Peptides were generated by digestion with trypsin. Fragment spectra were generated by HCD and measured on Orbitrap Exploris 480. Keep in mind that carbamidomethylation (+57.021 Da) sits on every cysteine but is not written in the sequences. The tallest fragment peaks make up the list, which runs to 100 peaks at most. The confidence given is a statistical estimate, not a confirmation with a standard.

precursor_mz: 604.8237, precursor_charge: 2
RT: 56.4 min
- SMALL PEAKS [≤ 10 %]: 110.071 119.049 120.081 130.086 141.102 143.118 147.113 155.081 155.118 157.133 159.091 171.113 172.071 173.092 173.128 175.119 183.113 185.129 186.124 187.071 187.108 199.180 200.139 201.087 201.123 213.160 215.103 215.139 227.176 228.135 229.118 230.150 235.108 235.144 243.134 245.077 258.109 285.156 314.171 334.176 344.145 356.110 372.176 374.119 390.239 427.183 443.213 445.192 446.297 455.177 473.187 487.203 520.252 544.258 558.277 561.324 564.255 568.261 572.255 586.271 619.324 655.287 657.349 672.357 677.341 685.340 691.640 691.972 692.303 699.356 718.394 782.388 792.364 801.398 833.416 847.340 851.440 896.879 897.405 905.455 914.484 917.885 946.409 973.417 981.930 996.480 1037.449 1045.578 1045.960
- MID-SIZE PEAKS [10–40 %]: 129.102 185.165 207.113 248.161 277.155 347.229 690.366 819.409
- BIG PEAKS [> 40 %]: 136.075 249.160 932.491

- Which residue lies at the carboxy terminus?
  Lysine, written K.

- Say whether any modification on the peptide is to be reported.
  No modifications to list.

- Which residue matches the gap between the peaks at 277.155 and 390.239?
  Measured gap 113.084 versus residue mass 113.084: a match to leucine or isoleucine (L/I).

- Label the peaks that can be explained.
  147.113: y1
248.161: y2
347.229: y3
446.297: y4
561.324: y5
690.366: y6
819.409: y7
932.491: y8
1045.578: y9
277.155: b2
390.239: b3
129.102: y1-18
130.086: y1-17
230.150: y2-18
672.357: y6-18
801.398: y7-18
914.484: y8-18
249.160: a2
173.128: internal VT-28
183.113: internal VT-18
187.108: internal DV-28
199.180: internal LL-28
201.123: internal VT
215.103: internal DV
215.139: internal LE-28
227.176: internal LL
243.134: internal LE
245.077: internal ED
314.171: internal DVV
344.145: internal EDV
356.110: internal EED-18
372.176: internal LEE
374.119: internal EED
443.213: internal EDVV
473.187: internal EEDV
487.203: internal LEED
136.075: imm(Y)

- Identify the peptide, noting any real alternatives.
  YLLEEDVVTK (confidence 99%)

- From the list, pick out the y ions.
  y1, y2, y3, y4, y5, y6, y7, y8 and y9.

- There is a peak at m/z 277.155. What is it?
  m/z 277.155 is due to b2, that is, the first 2 residues (YL), charge 1+.